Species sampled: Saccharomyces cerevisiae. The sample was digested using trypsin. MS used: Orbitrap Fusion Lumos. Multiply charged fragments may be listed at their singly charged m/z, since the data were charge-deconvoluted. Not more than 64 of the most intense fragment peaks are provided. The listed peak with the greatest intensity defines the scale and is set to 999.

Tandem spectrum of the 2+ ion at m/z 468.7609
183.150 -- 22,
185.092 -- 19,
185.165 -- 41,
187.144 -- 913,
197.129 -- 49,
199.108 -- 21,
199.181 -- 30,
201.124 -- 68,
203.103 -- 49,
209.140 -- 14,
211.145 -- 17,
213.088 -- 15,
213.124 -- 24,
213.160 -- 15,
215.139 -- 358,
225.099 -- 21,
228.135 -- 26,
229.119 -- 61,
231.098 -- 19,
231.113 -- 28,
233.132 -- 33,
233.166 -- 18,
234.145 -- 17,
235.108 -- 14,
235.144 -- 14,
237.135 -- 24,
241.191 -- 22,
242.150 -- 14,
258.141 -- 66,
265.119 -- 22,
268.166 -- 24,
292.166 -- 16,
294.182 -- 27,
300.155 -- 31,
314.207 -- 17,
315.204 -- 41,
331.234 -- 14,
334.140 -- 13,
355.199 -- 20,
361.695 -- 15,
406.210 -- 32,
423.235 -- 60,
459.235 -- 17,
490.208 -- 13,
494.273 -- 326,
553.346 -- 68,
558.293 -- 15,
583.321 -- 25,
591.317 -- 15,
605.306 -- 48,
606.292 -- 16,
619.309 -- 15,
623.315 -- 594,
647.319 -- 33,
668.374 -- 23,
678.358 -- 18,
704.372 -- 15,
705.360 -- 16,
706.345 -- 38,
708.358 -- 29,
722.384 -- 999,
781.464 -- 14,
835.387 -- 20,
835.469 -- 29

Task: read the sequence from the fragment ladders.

Given a precursor m/z of 468.7609 and a charge of 2+, the neutral mass equals 935.507 Da.

y ladder as read from the C-terminus, with water plus a proton (19.018) as the base:
y? 423.235: +404.217 = a stretch of undetermined residues
y? 494.273: +71.038 = A
y? 623.315: +129.042 = E
y? 722.384: +99.069 = V
y? 835.469: +113.085 = L/I
MH+ minus the last y ion: 101.05 = T

Starting from a proton (1.007), the b series reads from the N-terminus:
b2 215.139: +214.132 = perhaps L/I + T (order unknown)
b3 314.207: +99.068 = V

Partial sequence: TLVEA[404.217]. L stands for leucine or isoleucine, which have the same mass.

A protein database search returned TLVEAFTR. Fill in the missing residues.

- FTR: calculated 404.217, observed 404.217
Calculated mass 935.508 Da; observed 935.507 Da.

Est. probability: 0.99
Peak labels:
m/z 423.235: y3 +FTR
m/z 494.273: y4 +A
m/z 623.315: y5 +E
m/z 722.384: y6 +V
m/z 361.695: y6^2
m/z 835.469: y7 +L
m/z 215.139: b2 +TL
m/z 314.207: b3 +V
m/z 406.210: y3-17
m/z 605.306: y5-18
m/z 606.292: y5-17
m/z 704.372: y6-18
m/z 705.360: y6-17
m/z 197.129: b2-18
m/z 187.144: a2
m/z 185.165: int LV-28
m/z 201.124: int VE-28
m/z 213.160: int LV
m/z 229.119: int VE
m/z 300.155: int VEA